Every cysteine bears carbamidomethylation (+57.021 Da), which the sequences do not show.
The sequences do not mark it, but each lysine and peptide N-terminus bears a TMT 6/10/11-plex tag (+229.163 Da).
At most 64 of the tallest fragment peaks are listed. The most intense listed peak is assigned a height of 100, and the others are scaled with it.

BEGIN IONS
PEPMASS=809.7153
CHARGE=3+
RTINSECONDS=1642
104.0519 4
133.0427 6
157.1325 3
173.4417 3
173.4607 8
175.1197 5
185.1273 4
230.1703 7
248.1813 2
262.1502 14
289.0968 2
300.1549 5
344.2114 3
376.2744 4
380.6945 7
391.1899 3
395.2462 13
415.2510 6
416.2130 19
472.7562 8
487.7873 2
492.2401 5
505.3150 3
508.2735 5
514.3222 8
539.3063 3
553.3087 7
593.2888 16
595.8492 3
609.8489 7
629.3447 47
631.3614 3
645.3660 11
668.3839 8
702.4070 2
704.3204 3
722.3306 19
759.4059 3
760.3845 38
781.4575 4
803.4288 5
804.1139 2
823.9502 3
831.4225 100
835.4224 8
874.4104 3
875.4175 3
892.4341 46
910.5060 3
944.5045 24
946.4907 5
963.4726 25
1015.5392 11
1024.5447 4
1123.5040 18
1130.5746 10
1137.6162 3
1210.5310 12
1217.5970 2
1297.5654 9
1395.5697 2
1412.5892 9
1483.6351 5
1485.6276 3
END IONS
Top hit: NAVDMALADSSCAGLETTESR (99%)
Modified residues: only the fixed ones
Molecular formula: C94[13C]4H164N27[15N]O39S2
Calculated monoisotopic mass: 2426.1256 Da
Mass error: -0.6 ppm
Explained intensity: 76%
Backbone bonds with an ion: 20 of 20
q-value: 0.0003
Precursor neutral mass: 2426.124 Da
Interpreted peaks: 175.1197 y1 +R | 262.1502 y2 +S | 391.1899 y3 +E | 492.2401 y4 +T | 593.2888 y5 +T | 722.3306 y6 +E | 835.4224 y7 +L | 892.4341 y8 +G | 963.4726 y9 +A | 1123.5040 y10 +C | 1210.5310 y11 +S | 1297.5654 y12 +S | 1412.5892 y13 +D | 1483.6351 y14 +A | 344.2114 b1 +N | 415.2510 b2 +A | 514.3222 b3 +V | 629.3447 b4 +D | 760.3845 b5 +M | 831.4225 b6 +A | 944.5045 b7 +L | 1015.5392 b8 +A | 1130.5746 b9 +D | 1217.5970 b10 +S | 704.3204 y6-H2O | 875.4175 y8-NH3 | 1395.5697 y13-NH3 | 803.4288 a6 | 157.1325 int AL-CO | 185.1273 int AL | 289.0968 int CAG | 300.1549 int LAD | 104.0519 imm(M) | 133.0427 imm(C(cam)) | 230.1703 intact tag

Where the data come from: Sample species: Arabidopsis thaliana. Protein digestion was performed with trypsin. Instrument = Q Exactive; fragmentation = HCD.